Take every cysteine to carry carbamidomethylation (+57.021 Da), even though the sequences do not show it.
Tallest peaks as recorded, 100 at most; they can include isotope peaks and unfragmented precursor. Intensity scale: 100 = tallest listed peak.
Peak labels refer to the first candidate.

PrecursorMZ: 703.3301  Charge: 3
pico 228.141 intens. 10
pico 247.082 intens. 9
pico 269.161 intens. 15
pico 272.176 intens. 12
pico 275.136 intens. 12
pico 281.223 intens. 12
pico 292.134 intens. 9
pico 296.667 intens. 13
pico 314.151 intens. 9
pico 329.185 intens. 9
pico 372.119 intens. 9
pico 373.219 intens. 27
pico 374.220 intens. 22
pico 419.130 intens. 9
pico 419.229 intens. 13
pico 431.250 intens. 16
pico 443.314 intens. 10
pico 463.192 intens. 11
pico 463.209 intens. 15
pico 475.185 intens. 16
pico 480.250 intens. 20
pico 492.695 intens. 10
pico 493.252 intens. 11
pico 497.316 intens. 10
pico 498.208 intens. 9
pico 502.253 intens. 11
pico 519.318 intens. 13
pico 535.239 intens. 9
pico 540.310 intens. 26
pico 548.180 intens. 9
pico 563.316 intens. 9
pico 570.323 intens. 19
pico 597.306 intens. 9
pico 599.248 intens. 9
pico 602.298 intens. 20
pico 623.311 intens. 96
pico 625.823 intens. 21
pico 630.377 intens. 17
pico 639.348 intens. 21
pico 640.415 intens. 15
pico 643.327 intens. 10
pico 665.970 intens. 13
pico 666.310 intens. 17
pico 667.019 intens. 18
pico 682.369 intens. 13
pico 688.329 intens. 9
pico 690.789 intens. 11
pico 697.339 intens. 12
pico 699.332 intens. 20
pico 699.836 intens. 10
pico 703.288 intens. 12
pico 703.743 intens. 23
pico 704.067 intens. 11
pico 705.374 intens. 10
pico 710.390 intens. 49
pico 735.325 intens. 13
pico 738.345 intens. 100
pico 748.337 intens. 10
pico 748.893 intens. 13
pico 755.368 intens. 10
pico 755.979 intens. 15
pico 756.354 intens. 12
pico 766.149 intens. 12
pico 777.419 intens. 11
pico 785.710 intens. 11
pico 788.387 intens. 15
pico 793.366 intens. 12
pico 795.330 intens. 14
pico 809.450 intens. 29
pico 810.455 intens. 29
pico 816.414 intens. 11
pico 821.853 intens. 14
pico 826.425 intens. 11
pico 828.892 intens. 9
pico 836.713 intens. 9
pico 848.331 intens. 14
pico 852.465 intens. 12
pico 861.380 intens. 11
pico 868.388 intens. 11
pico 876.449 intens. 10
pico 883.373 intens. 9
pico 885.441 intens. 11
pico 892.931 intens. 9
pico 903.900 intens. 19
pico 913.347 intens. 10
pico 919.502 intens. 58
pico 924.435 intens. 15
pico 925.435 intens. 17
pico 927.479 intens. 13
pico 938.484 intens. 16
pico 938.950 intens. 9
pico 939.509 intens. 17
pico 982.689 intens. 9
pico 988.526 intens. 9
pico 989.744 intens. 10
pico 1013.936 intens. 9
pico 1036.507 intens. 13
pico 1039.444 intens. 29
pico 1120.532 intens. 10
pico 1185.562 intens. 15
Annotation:
ion	m/z
y3	373.219
y5	623.311
y6	738.345
y7	924.435
y8	1039.444
y12++	735.325
b5	639.348
b6	710.390
b7	809.450
b8	938.484
b14++	868.388
y11-H2O++	690.789
b2-NH3	275.136
parent-H2O+++	697.339
int. YIAA	419.229
int. VEMD	475.185
int. MDWD	548.180
b7 isotope	810.455
y7 isotope	925.435
Candidate: KYYIAAVEMDWDYSPTR
Probability correct: 99%
Not ruled out: none
Chemical formula: C97H138N22O29S
Theoretical neutral mass: 2106.9721 Da
Error: -1.7 ppm
Matched intensity: 33%
Bonds covered: 9 of 16
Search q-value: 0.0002
Precursor neutral mass: 2106.968 Da
Stretches of unproven order: K1-A5, Y13-S14, P15-R17

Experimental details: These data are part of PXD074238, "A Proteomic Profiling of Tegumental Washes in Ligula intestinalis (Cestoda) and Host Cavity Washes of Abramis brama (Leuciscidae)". Peptides were generated by digestion with trypsin. The mass spectrometer used for acquisition was timsTOF Pro.